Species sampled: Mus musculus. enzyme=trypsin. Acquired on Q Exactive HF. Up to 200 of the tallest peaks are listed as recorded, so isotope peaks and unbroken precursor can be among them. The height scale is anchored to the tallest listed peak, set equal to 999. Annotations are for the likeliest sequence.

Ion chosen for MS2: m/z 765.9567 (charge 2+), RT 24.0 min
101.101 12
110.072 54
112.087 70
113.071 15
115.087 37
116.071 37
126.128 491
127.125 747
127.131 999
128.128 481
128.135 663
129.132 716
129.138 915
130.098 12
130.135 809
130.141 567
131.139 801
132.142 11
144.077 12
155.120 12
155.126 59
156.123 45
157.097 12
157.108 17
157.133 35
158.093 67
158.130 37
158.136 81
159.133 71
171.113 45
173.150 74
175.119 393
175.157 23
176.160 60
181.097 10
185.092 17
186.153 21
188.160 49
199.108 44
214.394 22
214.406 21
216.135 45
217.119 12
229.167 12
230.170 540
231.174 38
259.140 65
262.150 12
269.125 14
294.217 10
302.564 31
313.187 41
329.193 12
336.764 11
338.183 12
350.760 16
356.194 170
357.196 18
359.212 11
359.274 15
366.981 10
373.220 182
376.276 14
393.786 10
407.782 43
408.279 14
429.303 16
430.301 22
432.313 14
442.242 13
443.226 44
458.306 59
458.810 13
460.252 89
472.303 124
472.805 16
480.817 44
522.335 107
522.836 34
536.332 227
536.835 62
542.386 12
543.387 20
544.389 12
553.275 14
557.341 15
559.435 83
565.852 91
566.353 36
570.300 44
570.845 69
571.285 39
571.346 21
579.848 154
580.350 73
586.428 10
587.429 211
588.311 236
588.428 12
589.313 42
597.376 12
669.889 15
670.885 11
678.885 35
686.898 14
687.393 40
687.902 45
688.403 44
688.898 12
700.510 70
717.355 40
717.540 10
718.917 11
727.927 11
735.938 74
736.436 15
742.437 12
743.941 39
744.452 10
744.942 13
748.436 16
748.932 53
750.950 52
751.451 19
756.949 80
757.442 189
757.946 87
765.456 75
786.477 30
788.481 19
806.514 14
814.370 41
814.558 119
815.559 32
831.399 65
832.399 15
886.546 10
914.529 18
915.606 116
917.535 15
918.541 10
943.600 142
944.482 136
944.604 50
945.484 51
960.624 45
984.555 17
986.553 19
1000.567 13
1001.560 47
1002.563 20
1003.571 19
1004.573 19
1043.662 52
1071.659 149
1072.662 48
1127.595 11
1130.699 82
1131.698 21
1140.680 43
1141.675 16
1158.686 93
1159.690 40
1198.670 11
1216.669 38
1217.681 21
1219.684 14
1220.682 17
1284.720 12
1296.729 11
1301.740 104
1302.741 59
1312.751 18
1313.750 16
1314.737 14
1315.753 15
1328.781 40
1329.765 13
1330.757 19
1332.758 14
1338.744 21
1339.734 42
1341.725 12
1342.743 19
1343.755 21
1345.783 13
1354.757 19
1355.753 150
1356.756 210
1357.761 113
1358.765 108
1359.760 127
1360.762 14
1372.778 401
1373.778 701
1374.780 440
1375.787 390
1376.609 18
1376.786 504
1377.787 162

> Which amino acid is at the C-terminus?
Residue: arginine (R).

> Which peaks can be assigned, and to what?
y1+ +R	175.12
y3+ +PT	373.22
y4+ +S	460.25
y5+ +Q	588.31
y6+ +E	717.36
y7+ +N	831.40
y8+ +L	944.48
b1+ +(tmt)-K(tmt)	587.43
b2+ +L	700.51
b3+ +N	814.56
b4+ +E	943.60
b4++	472.30
b5+ +Q	1071.66
b5++	536.33
b6+ +S	1158.69
b6++	579.85
y1-H2O+	157.11
y1-NH3+	158.09
y2-NH3+	259.14
y3-NH3+	356.19
y4-H2O+	442.24
y4-NH3+	443.23
y5-H2O+	570.30
y5-NH3+	571.29
y7-NH3+	814.37
b6-H2O+	1140.68
b6-H2O++	570.85
b8-H2O++	669.89
a1+	559.44
a4+	915.61
a5+	1043.66
a6+	1130.70
parent-H2O++	756.95
parent-NH3++	757.44
imm R-NH3	112.09
cleaved tag	230.17
tag reporter	126.13
tag reporter	127.13
tag reporter	127.13
tag reporter	128.13
tag reporter	128.14
tag reporter	129.13
tag reporter	129.14
tag reporter	130.14
tag reporter	130.14
tag reporter	131.14
tag reporter iso1	132.14
cleaved tag iso1	231.17
y3-NH3+ iso1	357.20
b4++ iso1	472.81
b5++ iso1	536.84
b6-H2O++ iso1	571.35
b6++ iso1	580.35
b1+ iso1	588.43
y5+ iso1	589.31
parent-NH3++ iso1	757.95
b3+ iso1	815.56
y7+ iso1	832.40
b4+ iso1	944.60
y8+ iso1	945.48
b5+ iso1	1072.66
a6+ iso1	1131.70
b6-H2O+ iso1	1141.68
b6+ iso1	1159.69

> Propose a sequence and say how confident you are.
* (tmt)-K(tmt)LNEQSPTR [confident]